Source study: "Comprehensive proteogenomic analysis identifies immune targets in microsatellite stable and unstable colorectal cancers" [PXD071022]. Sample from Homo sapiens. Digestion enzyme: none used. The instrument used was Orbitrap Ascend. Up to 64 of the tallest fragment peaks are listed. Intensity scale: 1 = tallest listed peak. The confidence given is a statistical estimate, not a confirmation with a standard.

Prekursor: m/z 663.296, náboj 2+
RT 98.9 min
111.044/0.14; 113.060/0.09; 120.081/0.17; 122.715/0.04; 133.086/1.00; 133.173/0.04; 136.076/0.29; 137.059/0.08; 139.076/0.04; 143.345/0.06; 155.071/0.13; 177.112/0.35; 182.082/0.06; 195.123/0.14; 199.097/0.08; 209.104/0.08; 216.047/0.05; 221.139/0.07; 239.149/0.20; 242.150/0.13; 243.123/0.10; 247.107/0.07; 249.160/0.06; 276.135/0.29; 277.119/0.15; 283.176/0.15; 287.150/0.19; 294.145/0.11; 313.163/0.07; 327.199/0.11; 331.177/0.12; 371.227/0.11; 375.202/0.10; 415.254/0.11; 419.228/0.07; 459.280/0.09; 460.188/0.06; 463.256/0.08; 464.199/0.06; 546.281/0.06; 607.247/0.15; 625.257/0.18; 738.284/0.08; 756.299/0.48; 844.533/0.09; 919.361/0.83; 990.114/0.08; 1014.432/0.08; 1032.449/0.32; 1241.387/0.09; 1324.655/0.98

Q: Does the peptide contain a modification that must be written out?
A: No modification to report.

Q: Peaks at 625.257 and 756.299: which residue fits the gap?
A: The interval measures 131.042 and matches methionine (M), residue mass 131.040.

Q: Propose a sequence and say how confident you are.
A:
#1 AHDDSVMYLQF	confident

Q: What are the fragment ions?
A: imm. F at 120.081, imm. Y at 136.076, b2 at 209.104, y2-H2O at 276.135, y2-NH3 at 277.119, y2 at 294.145, b8²⁺ at 460.188, b6-H2O at 607.247, b6 at 625.257, b7-H2O at 738.284, b7 at 756.299, b8 at 919.361, b9-H2O at 1014.432, b9 at 1032.449

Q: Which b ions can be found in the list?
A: b2, b6, b7, b8 and b9.

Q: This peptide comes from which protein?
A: WD repeat-containing protein 3 (WDR3, Q9UNX4), residues 631 to 641.

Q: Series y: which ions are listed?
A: y2.